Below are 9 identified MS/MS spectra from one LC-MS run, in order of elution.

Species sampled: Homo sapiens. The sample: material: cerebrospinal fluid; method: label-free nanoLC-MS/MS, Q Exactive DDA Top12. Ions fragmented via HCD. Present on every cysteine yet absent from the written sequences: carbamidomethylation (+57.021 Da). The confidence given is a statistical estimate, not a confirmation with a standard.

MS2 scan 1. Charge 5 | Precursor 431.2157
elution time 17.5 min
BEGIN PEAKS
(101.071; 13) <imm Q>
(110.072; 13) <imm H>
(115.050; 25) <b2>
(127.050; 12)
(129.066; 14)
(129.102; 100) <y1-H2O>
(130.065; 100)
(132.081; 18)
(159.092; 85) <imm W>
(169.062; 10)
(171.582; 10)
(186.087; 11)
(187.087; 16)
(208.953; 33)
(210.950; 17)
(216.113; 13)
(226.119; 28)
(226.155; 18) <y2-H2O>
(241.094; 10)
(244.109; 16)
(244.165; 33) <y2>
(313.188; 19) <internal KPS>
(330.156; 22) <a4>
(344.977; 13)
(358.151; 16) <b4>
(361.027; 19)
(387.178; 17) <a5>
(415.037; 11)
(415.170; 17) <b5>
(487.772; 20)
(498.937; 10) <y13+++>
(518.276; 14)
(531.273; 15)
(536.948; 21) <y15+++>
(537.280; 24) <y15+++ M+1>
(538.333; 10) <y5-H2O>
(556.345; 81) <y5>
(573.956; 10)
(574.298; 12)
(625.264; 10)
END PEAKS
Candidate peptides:
#1 GGGWGQGGGTHSQWNKPSKPK with an M+1 precursor [90%]
Calculated mass: 2150.0406 Da; Intensity explained: 55%; Protein: Major prion protein (PRNP, P04156); Residues: 86-106; Protein's organism: Homo sapiens; Order not fixed by the main ion series: G3-W4, G9-K16, P17-K19, P20-K21

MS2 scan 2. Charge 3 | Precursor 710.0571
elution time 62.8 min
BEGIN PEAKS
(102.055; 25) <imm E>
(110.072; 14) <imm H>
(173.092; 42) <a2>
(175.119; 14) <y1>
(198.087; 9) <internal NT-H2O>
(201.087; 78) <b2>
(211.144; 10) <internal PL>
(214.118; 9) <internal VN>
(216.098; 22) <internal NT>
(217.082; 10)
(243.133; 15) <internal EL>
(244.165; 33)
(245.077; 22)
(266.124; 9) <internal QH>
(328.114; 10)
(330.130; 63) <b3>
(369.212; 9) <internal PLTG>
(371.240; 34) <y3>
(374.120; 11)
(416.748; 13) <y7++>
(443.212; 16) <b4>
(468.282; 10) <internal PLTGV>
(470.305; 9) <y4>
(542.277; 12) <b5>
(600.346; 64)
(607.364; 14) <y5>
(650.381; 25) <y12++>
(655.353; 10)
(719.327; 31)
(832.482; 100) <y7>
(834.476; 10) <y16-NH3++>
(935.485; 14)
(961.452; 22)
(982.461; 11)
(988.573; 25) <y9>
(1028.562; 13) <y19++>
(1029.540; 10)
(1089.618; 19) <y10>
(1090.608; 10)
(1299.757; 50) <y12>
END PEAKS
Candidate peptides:
#1 AEELVNTAPLTGVPQHVPVR with an M+1 precursor [90%]
Calculated mass: 2126.1484 Da; Intensity explained: 72%; Protein: Transmembrane protein 132A (TMEM132A, Q24JP5); Residues: 405-424; Protein's organism: Homo sapiens; Order not fixed by the main ion series: N6-A8, P9-L10, G12-V13, P14-Q15, P18-V19

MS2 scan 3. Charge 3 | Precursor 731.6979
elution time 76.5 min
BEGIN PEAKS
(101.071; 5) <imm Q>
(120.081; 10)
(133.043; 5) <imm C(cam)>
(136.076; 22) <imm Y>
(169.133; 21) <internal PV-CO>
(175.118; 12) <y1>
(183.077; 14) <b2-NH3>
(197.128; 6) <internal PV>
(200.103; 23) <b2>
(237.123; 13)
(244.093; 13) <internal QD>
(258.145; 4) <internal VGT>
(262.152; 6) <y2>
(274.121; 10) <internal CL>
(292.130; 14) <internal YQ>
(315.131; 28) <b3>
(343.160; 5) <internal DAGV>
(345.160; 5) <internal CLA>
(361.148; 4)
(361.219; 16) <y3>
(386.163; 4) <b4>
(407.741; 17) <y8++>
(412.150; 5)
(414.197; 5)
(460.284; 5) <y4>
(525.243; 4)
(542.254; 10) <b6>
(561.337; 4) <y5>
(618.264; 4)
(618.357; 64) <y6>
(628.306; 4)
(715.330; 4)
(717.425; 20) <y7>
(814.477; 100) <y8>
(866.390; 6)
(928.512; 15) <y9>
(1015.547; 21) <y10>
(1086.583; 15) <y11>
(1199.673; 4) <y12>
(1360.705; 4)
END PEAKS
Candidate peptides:
#1 AQDAGVYQCLASNPVGTVVSR with an M+1 precursor [90%]
Calculated mass: 2191.0692 Da; Intensity explained: 89%; Protein: Contactin-2 (CNTN2, Q02246); Residues: 103-123; Protein's organism: Homo sapiens; Order not fixed by the main ion series: A1-Q2, G5-V6, Y7-C9

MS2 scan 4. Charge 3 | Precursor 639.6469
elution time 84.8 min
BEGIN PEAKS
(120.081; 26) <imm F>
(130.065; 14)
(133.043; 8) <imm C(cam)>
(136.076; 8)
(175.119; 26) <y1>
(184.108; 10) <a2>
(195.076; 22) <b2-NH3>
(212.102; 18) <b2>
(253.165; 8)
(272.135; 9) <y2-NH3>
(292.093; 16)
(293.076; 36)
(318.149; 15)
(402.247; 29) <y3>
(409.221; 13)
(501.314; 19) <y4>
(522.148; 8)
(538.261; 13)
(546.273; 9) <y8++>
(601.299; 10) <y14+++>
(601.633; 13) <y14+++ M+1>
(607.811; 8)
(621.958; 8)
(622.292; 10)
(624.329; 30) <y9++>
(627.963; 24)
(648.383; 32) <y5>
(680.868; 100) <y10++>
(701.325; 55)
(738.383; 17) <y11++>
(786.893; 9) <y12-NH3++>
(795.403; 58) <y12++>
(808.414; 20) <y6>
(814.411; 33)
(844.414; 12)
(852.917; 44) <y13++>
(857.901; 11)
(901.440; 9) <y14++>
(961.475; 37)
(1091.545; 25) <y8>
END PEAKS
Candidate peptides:
#1 NPDNDIRPWCFVLNR with an M+1 precursor [90%]
Calculated mass: 1914.9159 Da; Intensity explained: 62%; Protein: Coagulation factor XII (F12, P00748); Residues: 268-282; Protein's organism: Homo sapiens; Order not fixed by the main ion series: P8-W9, L13-N14
Apparently also in the isolation window: LGM[Oxidation]FLYEYAR (2+, m/z 639.81): b3 318.15, y3 409.22, y4 538.26, y5 701.33, y6 814.41, y7 961.48

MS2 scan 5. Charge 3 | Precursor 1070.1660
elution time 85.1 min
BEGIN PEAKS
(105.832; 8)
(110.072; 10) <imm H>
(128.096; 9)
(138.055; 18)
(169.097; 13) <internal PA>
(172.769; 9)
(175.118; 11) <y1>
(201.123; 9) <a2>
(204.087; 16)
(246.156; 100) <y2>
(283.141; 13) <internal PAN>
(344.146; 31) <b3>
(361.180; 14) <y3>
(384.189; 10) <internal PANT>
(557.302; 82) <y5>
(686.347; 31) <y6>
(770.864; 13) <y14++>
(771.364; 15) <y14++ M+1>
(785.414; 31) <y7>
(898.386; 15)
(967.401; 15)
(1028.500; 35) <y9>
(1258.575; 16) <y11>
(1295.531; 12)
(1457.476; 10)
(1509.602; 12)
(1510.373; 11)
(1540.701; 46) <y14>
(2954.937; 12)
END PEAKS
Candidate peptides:
#1 LDDLQPWHSFGADSVPANTENEVEPVDAR [90%]
Calculated mass: 3207.4745 Da; Intensity explained: 77%; Protein: Amyloid-beta precursor protein (APP, P05067); Residues: 615-643; Protein's organism: Homo sapiens; Order not fixed by the main ion series: L1-D3, L4-V15, P16-N18, T19-E20, N21-E22, P25-V26

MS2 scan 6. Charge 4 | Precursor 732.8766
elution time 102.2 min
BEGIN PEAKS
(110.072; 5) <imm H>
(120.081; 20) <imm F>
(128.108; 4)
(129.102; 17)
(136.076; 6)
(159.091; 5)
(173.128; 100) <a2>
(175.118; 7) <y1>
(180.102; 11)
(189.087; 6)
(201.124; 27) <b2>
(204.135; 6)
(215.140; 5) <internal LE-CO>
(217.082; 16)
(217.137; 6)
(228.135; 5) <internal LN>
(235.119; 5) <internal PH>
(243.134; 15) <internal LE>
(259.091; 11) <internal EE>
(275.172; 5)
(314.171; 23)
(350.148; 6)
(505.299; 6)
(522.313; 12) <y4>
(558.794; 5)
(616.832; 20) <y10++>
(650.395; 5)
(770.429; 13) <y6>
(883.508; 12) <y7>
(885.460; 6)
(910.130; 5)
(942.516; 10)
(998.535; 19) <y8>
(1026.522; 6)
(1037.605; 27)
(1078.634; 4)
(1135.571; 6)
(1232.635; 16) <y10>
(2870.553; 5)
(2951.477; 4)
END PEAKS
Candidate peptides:
#1 SLEELNLSHNNLMSLPHDLFTPLHR with an M+1 precursor [90%]
Calculated mass: 2926.4760 Da; Intensity explained: 59%; Protein: Leucine-rich repeat-containing protein 4B (LRRC4B, Q9NT99); Residues: 278-302; Protein's organism: Homo sapiens; Order not fixed by the main ion series: S1-L2, E3-L15, P16-H17, F20-T21, P22-H24

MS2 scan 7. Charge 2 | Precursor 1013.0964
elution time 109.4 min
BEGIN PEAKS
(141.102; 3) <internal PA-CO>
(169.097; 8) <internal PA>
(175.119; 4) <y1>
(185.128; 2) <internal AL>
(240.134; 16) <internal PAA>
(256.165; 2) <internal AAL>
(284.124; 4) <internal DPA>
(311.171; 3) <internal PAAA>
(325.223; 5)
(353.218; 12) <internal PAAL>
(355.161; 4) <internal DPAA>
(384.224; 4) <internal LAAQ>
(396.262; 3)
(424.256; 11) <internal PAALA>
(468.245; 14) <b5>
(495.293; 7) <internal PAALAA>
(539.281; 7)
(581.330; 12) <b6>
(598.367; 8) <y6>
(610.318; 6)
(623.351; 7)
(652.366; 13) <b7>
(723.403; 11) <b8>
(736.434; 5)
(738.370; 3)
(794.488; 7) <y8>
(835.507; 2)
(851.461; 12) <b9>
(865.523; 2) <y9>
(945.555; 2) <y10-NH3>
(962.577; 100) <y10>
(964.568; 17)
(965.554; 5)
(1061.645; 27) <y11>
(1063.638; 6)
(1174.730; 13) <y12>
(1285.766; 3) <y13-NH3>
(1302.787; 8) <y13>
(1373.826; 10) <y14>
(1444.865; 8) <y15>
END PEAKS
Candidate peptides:
#1 LDPAALAAQLVPAPVPAAALR [99%]
Calculated mass: 2024.1782 Da; Intensity explained: 83%; Protein: ProSAAS (PCSK1N, Q9UHG2); Residues: 145-165; Protein's organism: Homo sapiens; Order not fixed by the main ion series: L1-A5, P14-V15, P16-L20

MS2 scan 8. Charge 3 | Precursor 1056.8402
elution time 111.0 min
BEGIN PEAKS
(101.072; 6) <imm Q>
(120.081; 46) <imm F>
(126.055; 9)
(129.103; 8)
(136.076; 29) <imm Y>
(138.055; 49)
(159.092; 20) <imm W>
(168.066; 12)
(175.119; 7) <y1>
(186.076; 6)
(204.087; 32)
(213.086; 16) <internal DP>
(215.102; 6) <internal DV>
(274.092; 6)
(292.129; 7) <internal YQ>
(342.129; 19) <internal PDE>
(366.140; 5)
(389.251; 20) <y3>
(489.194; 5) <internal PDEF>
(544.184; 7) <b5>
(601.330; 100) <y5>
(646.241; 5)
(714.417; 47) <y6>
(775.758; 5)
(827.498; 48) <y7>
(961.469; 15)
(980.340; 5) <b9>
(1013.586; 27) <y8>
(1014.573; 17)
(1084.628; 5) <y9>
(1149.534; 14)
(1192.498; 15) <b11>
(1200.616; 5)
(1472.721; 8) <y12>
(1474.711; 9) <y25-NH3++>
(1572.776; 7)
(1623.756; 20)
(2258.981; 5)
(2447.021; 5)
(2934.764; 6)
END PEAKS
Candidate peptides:
#1 SDPDEFSSDVLLYQVNCNAWLLPDLTR with an M+1 precursor [90%]
Calculated mass: 3166.4917 Da; Intensity explained: 66%; Protein: Multiple epidermal growth factor-like domains protein 8 (MEGF8, Q7Z7M0); Residues: 1804-1830; Protein's organism: Homo sapiens; Order not fixed by the main ion series: S1-E5, F6-D9, V10-L11, L12-V15, N16-N18, P23-D24, L25-T26

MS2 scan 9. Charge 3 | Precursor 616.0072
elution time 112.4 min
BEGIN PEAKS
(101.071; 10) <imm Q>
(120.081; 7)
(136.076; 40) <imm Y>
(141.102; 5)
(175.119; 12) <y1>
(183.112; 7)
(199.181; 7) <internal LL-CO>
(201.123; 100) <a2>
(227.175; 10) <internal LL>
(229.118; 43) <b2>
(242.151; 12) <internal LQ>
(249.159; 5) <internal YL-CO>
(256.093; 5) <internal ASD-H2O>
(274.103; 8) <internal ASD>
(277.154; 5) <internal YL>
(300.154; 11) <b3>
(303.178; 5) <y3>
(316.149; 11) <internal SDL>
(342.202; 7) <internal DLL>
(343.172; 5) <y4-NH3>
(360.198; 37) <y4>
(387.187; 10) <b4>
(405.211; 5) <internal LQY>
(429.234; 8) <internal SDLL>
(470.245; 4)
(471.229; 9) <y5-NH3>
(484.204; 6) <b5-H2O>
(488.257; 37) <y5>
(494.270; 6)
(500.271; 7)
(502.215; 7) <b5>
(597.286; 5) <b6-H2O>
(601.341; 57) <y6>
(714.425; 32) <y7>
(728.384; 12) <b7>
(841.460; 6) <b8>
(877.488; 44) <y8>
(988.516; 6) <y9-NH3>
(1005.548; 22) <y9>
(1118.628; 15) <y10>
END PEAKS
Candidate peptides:
#1 DLASDLLLQYLLQGGAR [99%]
Calculated mass: 1844.9996 Da; Intensity explained: 95%; Protein: Neurosecretory protein VGF (VGF, O15240); Residues: 326-342; Protein's organism: Homo sapiens; Order not fixed by the main ion series: D1-L2, G15-A16